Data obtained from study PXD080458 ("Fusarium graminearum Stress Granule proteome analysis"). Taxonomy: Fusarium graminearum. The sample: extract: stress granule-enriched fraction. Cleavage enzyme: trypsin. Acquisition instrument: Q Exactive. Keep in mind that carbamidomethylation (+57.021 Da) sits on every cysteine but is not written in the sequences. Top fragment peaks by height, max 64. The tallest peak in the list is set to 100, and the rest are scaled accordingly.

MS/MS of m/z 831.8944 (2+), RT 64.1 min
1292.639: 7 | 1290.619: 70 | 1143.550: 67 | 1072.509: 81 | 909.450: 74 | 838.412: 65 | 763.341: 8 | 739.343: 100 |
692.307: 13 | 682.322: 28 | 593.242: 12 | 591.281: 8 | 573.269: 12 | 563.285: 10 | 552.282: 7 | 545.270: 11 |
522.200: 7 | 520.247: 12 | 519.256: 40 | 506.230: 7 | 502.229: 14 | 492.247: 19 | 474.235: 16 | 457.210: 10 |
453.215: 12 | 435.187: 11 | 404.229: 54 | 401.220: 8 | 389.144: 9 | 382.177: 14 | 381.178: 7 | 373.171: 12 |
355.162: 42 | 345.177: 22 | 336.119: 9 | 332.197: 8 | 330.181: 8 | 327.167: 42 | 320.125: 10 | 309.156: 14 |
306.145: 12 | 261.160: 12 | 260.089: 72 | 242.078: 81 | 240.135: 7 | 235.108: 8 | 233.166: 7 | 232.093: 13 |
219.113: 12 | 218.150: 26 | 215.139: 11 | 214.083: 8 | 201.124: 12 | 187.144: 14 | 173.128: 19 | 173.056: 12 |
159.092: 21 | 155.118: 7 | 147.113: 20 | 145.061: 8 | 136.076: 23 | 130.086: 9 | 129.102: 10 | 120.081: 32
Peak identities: 147.11 = y1; 218.15 = y2; 404.23 = y3; 519.26 = y4; 682.32 = y5; 739.34 = y6; 838.41 = y7; 909.45 = y8; 1072.51 = y9; 1143.55 = y10; 1290.62 = y11; 173.06 = b2; 260.09 = b3; 373.17 = b4; 591.28 = b6; 129.10 = y1-H2O; 130.09 = y1-NH3; 201.12 = y2-NH3; 242.08 = b3-H2O; 355.16 = b4-H2O; 502.23 = b5-H2O; 573.27 = b6-H2O; 145.06 = a2; 232.09 = a3; 345.18 = a4; 563.29 = a6; 219.11 = internal-FA; 233.17 = internal-IF-CO; 235.11 = internal-AY; 261.16 = internal-IF; 306.15 = internal-AYA; 332.20 = internal-IFA; 336.12 = internal-GYD; 382.18 = internal-FAY; 435.19 = internal-VGYD; 453.22 = internal-FAYA; 522.20 = internal-GYDW; 120.08 = Imm-F; 136.08 = Imm-Y; 159.09 = Imm-W
Likeliest peptide: N[Deamidated]GSIFAYAVGYDWAK
Conf.: firm
Modified residues: deamidation on N1; Mass error: +1.0 ppm; Share of listed intensity explained: 80%; Bonds covered: 13 of 14; Taxon: Gibberella zeae; Precursor neutral mass: 1661.774 Da; Order not shown by the fragments: N1-G2